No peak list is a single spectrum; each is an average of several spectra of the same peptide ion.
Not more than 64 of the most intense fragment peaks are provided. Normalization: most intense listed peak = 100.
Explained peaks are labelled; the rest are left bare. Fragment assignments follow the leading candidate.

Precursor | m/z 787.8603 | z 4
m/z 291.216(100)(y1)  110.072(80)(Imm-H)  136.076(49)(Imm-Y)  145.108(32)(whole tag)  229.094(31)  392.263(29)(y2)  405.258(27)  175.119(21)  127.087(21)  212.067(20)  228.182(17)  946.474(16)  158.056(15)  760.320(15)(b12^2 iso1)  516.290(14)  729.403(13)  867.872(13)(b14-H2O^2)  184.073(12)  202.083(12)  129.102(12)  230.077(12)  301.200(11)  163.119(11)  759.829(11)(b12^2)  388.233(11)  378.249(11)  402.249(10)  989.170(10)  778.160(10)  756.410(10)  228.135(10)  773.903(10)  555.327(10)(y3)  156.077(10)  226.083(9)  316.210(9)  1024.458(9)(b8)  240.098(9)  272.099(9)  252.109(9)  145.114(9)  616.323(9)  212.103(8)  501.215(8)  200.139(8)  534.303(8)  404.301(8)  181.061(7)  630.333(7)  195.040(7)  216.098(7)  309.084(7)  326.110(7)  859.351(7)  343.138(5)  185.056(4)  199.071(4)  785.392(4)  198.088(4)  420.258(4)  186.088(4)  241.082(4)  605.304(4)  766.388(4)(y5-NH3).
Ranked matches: {"(itraq4)-STHSHQSDHQNDFSLQQEDNNYTK(itraq4)": 0.60}

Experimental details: The sample analysed here came from Plasmodium falciparum. Fragment ions were generated by HCD.